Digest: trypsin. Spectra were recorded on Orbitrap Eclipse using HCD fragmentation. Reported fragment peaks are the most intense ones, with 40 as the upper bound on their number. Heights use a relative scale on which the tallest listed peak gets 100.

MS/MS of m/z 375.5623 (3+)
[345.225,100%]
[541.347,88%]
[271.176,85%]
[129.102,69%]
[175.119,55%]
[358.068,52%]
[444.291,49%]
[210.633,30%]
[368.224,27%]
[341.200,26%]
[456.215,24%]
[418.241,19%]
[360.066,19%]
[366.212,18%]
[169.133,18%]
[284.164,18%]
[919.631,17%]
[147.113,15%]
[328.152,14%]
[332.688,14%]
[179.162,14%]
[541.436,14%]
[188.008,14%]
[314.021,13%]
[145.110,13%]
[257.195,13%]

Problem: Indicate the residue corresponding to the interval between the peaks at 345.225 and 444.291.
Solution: Gap of 99.066 observed, consistent with residue mass 99.068 for valine (V).

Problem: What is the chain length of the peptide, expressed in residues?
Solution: Number of residues: 10.

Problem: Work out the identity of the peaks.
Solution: b2(2+) = 129.102; y1 = 175.119; b2 = 257.195; y5(2+) = 271.176; b5-17(2+) = 284.164; int. PTE = 328.152; b6-17(2+) = 332.688; b6(2+) = 341.200; y3 = 345.225; y4 = 444.291; y5 = 541.347

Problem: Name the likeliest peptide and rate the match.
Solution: KKPTEPVAVR [0.99]